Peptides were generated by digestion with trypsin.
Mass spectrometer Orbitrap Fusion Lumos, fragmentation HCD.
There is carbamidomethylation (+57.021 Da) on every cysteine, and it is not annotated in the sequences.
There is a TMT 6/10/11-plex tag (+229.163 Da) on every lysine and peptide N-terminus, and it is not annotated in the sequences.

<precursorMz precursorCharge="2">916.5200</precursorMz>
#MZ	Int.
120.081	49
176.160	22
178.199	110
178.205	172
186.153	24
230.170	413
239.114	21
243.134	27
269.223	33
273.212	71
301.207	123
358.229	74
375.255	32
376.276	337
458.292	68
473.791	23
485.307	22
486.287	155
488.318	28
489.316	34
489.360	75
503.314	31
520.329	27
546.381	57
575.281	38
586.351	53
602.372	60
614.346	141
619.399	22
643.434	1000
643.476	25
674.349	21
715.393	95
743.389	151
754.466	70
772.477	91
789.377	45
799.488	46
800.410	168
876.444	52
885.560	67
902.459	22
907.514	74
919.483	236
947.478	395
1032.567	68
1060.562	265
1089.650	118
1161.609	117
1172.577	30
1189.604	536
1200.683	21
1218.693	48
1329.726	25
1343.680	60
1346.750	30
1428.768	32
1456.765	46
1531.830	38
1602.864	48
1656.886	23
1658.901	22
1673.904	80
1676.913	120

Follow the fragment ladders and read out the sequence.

Neutral mass 1831.025 Da (precursor m/z 916.5200, 2+).

With water plus a proton (19.018) as the starting point, the y ladder from the C-terminus reads:
y1 376.276: +357.258 = K(+229.16)
y2 489.360: +113.084 = L/I
y3 546.381: +57.021 = G
y4 643.434: +97.053 = P
y5 772.477: +129.043 = E
y6 885.560: +113.083 = L/I
y8 1089.650: +204.090 = maybe F + G; order not shown
y9 1218.693: +129.043 = E
y10 1346.750: +128.057 = Q
y12 1531.830: +185.080 = maybe A + N, or G + Q; order not shown
Whole peptide (MH+) minus the last y ion: 300.20 = A with the terminal +229.16

The b series goes from the N-terminus, and its starting value is a proton (1.007):
b1 301.207: +300.200 = A with the terminal +229.16
b2 358.229: +57.022 = G
b3 486.287: +128.058 = Q
b4 614.346: +128.059 = Q
b5 743.389: +129.043 = E
b6 800.410: +57.021 = G
b7 947.478: +147.068 = F
b8 1060.562: +113.084 = L/I
b9 1189.604: +129.042 = E
b11 1343.680: +154.076 = maybe G + P; order not shown
b12 1456.765: +113.085 = L/I
Between the last b ion and the whole peptide (MH+ - H2O): 357.26 = K(+229.16)

AGQQEGFLEPGLK, calculated mass 1831.025 Da, is the peptide that was matched. The steps do not tell L from I, so the letters chosen there are not shown by the ladders.

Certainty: secure
Ion assignments:
y1	376.276
y2	489.360
y3	546.381
y4	643.434
y5	772.477
y6	885.560
y8	1089.650
y9	1218.693
y10	1346.750
y12	1531.830
b1	301.207
b2	358.229
b3	486.287
b4	614.346
b5	743.389
b6	800.410
b7	947.478
b8	1060.562
b9	1189.604
b11	1343.680
b12	1456.765
y5-H2O	754.466
y9-H2O	1200.683
y10-NH3	1329.726
b9-NH3	1172.577
a1	273.212
a3	458.292
a4	586.351
a5	715.393
a7	919.483
a8	1032.567
a9	1161.609
a12	1428.768
parent-H2O++	907.514
int LE	243.134
imm. F	120.081
tag ion	230.170